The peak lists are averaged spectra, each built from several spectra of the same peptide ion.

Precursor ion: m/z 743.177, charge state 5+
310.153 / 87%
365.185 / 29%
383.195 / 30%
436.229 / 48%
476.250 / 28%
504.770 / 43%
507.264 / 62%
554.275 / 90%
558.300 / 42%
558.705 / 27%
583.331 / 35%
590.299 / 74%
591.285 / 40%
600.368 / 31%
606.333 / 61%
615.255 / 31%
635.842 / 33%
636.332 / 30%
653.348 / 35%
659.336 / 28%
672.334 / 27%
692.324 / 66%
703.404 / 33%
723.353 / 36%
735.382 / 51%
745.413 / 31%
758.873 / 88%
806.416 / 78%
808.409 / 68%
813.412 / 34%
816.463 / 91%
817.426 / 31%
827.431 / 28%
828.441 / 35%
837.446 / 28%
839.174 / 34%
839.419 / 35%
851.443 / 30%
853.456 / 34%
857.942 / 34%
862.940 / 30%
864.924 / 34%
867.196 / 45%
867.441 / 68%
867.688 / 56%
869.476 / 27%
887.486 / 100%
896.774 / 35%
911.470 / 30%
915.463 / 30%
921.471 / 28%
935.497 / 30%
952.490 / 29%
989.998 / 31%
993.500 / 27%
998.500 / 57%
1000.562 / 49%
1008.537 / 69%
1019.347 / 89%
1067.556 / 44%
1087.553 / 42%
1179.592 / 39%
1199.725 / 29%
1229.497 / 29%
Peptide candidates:
1. FVLSN(deam)GHGSMLIYSLLHLTGYDLPM(ox)EELKNFR 0.60
2. another sequence or form 0.40
Labelled peaks:
436.23: y3
935.50: y7
1179.59: y9
590.30: y9++
864.92: y14++
921.47: y15++
990.00: y16++
813.41: b8
867.44: b16++
558.30: y9-CH4SO++

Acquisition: Species: Escherichia coli. The fragmentation method was HCD.